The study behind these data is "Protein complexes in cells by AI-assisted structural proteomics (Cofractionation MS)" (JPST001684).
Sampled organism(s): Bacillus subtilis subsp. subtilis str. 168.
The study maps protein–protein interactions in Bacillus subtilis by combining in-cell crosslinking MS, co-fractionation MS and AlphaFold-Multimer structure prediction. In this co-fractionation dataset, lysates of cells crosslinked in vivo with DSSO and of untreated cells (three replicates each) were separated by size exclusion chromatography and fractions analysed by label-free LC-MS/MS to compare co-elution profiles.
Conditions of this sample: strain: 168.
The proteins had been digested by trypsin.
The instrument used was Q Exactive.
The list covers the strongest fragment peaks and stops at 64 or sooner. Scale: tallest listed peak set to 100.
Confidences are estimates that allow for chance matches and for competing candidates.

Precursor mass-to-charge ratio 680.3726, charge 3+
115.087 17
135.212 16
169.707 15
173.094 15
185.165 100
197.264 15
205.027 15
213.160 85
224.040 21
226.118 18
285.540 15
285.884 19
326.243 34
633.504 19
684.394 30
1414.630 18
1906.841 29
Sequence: VLLVDIDPQGNATSGLGIEK [60%]
Observed mass: 2038.096 Da
Assigned peaks: 213.160 b2+, 326.243 b3+, 185.165 a2+, 173.094 internal-AT, 226.118 internal-PQ